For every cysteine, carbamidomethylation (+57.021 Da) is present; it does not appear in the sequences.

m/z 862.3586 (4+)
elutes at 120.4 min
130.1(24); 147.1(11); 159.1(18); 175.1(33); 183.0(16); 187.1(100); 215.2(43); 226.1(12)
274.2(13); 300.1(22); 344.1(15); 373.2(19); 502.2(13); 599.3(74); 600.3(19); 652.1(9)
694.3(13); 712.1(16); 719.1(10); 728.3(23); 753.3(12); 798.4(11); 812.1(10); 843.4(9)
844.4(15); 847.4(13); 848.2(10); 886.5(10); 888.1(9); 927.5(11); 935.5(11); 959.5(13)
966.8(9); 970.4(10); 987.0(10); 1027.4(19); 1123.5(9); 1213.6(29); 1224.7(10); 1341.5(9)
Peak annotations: 175.1 (y1 +R), 274.2 (y2 +V), 373.2 (y3 +V), 502.2 (y4 +E), 599.3 (y5 +P), 300.1 (y5 2+), 728.3 (y6 +E), 843.4 (y7 +D), 215.2 (b2 +TL), 344.1 (b3 +E), 798.4 (b14 2+), 1027.4 (y9-H3PO4), 1213.6 (y10-H3PO4), 187.1 (a2), 1123.5 (a10), 847.4 (b15-NH3 2+ or b15-H2O 2+), 159.1 (immonium W), 600.3 (y5 isotope)
Hits: {"TLEPIPKEENAEEDDES(+79.97)EWS(+79.97)DDEPEVVR": "90%"}
Mods: phosphorylation on S17 and phosphorylation on S20 | Formula: C138H210N34O65P2 | Cleavages seen: 10 of 27 | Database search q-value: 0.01 | Protein's organism: Saccharomyces cerevisiae | Precursor neutral mass: 3445.405 Da

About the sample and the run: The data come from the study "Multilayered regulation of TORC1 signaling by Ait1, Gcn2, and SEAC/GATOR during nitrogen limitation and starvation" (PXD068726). This sample is of Saccharomyces cerevisiae origin. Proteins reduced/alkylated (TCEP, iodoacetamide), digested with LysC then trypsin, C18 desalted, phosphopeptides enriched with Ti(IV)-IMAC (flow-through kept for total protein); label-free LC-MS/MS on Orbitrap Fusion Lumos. Digestion of the proteins employed trypsin. The spectra were recorded on Orbitrap Fusion Lumos. Low-resolution MS/MS; allow 0.5 m/z on fragment masses.